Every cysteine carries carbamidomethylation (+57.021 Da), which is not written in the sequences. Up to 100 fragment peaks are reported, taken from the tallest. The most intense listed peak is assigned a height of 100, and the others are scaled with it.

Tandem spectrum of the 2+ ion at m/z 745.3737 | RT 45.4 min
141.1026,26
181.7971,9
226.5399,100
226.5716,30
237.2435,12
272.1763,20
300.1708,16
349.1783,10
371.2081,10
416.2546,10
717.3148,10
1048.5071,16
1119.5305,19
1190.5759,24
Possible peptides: {"LWAASGQNALESSR": "high"}
PTMs: none; Mass error: +0.5 ppm; Cleavages seen: 4 of 13; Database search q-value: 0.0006; From protein: NEDD8-activating enzyme E1 regulatory subunit (FOMPIDRAFT_62763, S8EB36); Position in protein: 36-49; Precursor neutral mass: 1488.733 Da; Stretches of unproven order: L1-W2, S5-E11, S12-R14
Peak assignments: {"1190.5759": "y12", "272.1763": "a2", "1119.5305": "y11", "1048.5071": "y10", "300.1708": "b2", "371.2081": "b3", "349.1783": "y3"}

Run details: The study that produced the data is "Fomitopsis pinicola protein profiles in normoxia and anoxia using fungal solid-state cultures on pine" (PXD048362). The sample was prepared from Fomitopsis pinicola. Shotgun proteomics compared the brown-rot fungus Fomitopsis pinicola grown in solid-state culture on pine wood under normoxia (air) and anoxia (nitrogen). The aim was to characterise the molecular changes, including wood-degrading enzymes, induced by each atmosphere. Proteolysis was carried out with trypsin. Instrument | Orbitrap Exploris 480.